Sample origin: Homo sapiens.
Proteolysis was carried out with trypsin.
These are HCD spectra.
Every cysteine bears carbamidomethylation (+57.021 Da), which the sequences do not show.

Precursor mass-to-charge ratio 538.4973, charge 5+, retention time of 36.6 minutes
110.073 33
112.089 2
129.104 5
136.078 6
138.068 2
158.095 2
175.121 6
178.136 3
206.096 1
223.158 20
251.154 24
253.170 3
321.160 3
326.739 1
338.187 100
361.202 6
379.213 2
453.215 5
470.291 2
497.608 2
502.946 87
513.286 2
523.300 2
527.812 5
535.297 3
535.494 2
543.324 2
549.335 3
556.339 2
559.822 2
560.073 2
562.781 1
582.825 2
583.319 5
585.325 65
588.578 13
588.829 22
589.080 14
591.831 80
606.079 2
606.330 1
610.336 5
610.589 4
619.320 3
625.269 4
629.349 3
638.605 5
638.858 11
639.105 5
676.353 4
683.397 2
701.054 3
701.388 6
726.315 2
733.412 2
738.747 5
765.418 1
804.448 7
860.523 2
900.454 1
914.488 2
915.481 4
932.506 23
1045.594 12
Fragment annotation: 175.12 y1 +R, 338.19 y2 +Y, 453.22 y3 +D, 625.27 y5 +GD, 726.32 y6 +T, 562.78 y9 2+ +IRE, 619.32 y10 2+ +L, 502.95 y12 3+ +LR, 251.15 b2 +HL, 379.21 b3 +Q, 470.29 b7 2+, 591.83 b9 2+ +QD, 158.10 y1-NH3, 321.16 y2-NH3, 361.20 b3-H2O, 582.83 b9-H2O 2+, 583.32 b9-NH3 2+, 223.16 a2, 513.29 internal LRQD, 110.07 immonium H, 112.09 immonium R-NH3, 136.08 immonium Y
Sequence: HLQKYLRQDLRLIRETGDDYR, 99%
Mods: none | Matched intensity: 60% | Source protein: m7GpppX diphosphatase (DCPS, Q96C86) | Protein positions: 139-159 | Taxon: Homo sapiens